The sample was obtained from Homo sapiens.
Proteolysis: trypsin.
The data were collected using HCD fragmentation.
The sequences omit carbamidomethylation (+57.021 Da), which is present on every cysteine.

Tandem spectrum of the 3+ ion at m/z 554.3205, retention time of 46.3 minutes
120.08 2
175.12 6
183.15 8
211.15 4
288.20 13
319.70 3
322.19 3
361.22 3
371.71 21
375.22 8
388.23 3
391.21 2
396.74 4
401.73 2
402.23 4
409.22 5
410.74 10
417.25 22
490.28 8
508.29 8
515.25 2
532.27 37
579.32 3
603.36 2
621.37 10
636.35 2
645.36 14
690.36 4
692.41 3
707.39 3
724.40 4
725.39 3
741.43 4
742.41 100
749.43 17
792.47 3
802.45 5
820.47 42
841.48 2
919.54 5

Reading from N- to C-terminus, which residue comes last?
Arginine (R)

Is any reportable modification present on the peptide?
Modified: yes (deamidation on N12).

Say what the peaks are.
175.12 y1 | 288.20 y2 | 417.25 y3 | 532.27 y4 | 645.36 y5 | 742.41 y6 | 371.71 y6(2+) | 841.48 y7 | 322.19 b3 | 409.22 b4 | 508.29 b5 | 621.37 b6 | 749.43 b7 | 375.22 b7(2+) | 820.47 b8 | 410.74 b8(2+) | 919.54 b9 | 515.25 y4-17 | 724.40 y6-18 | 725.39 y6-17 | 391.21 b4-18 | 490.28 b5-18 | 603.36 b6-18 | 802.45 b8-18 | 401.73 b8-18(2+) | 183.15 internal PL-28 | 211.15 internal PL

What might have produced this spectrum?
ALHSVLQAVPLN(+0.98)ELR - 99%